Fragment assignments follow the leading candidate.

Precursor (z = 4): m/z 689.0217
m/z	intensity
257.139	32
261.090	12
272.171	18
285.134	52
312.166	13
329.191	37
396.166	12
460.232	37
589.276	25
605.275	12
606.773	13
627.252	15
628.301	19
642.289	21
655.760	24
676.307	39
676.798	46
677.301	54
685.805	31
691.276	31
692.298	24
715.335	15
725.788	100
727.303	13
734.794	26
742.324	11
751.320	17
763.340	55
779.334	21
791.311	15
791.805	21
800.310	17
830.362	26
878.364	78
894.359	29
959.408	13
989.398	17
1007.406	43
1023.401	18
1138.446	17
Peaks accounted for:
* 272.171 = y(2) +PR
* 329.191 = y(3) +G
* 460.232 = y(4) +M
* 589.276 = y(5) +E
* 676.307 = y(6) +S
* 763.340 = y(7) +S
* 878.364 = y(8) +D
* 1007.406 = y(9) +E
* 285.134 = b(2) +HF
* 627.252 = b(11)++
* 655.760 = b(12)++ +G
* 691.276 = b(13)++ +A
* 734.794 = b(14)++ +S
* 800.310 = b(15)++ +M
* 312.166 = y(3)-NH3
* 989.398 = y(9)-H2O
* 396.166 = b(3)-H2O
* 606.773 = b(12)-H3PO4++
* 642.289 = b(13)-H3PO4++
* 685.805 = b(14)-H3PO4++
* 725.788 = b(14)-H2O++
* 751.320 = b(15)-H3PO4++
* 791.311 = b(15)-H2O++
* 791.805 = b(15)-NH3++
* 257.139 = a(2)
* 261.090 = internal EM
Putative IDs:
#1 HFES(ph)TGRASAEGASMM(ox)EDSSEMGPR (likely)
#2 HFES(ph)TGRASAEGASM(ox)MEDSSEMGPR (long shot)
#3 HFESTGRAS(ph)AEGASM(ox)MEDSSEMGPR (long shot)

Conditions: The sample was obtained from Xenopus tropicalis. Mass spectrometer used: LTQ Orbitrap Elite.